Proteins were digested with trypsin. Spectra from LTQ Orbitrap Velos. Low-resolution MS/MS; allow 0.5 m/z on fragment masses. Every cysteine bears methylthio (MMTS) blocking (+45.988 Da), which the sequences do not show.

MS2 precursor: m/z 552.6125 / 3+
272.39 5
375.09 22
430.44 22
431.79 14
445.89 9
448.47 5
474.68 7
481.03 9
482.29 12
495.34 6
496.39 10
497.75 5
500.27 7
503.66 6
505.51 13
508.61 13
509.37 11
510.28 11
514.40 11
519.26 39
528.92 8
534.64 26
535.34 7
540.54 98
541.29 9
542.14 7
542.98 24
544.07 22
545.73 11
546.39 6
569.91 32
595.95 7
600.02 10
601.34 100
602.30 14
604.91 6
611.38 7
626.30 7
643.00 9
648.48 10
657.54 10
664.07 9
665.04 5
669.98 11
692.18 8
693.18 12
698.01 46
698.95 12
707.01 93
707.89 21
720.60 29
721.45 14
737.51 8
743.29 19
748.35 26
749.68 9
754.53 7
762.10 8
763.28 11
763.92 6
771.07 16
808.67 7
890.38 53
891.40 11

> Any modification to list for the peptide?
No.

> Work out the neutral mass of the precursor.
Subtract 1.00728 from the m/z and multiply the result by 3: 1654.816 Da.

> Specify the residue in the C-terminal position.
Lysine, symbol K.

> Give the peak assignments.
430.44: y4+, 601.34: y6+ +GN, 748.35: y7+ +F, 375.09: y7++, 448.47: y8++ +F, 569.91: y10++ +KD, 626.30: y11++ +L, 669.98: y12++ +S, 720.60: y13++ +T, 763.92: y14++ +S, 500.27: b5-H2O+, 890.38: b8-H2O+, 445.89: b8-H2O++, 519.26: b9-H2O++, 604.91: b11-H2O++, 602.30: y6+ isotope, 891.40: b8-H2O+ isotope

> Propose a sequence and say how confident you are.
ESTSLKDFFGNPSVK
Match confidence: very high
Not ruled out: -